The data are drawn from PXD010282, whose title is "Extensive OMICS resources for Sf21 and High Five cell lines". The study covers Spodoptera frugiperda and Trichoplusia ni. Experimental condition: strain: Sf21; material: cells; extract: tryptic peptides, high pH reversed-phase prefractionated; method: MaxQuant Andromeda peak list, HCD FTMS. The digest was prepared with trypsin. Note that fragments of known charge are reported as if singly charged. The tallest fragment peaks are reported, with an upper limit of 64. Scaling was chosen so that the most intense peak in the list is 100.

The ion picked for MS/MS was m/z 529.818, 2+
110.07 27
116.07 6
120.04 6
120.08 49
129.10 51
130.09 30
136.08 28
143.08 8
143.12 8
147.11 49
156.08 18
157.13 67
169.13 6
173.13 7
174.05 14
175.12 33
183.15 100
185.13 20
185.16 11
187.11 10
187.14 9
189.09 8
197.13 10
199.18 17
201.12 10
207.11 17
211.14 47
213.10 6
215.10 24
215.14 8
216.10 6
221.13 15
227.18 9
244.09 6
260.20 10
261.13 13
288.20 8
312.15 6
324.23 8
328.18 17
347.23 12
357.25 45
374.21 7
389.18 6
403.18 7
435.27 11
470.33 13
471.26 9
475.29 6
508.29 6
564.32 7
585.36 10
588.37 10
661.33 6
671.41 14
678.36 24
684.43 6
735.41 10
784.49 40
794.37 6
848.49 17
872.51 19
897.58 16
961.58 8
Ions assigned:
mz,ion
147.11,y1+ +K
260.20,y2+ +I
347.23,y3+ +S
475.29,y4+ +Q
588.37,y5+ +L
735.41,y6+ +M[Oxidation]
848.49,y7+ +L
961.58,y8+ +L
211.14,b2+ +PL
324.23,b3+ +L
471.26,b4+ +M[Oxidation]
129.10,y1-H2O+
130.09,y1-NH3+
671.41,y6-CH4SO+
784.49,y7-CH4SO+
897.58,y8-CH4SO+
183.15,a2+
374.21,LLM[Oxidation] internal
389.18,M[Oxidation]LQ internal
Ranked matches:
1) PLLM[Oxidation]LQSIK | 99%
Calculated monoisotopic mass: 1057.6206 Da; Intensity explained: 40%; Cleavages seen: 8 of 8; Residues the ladder does not order: none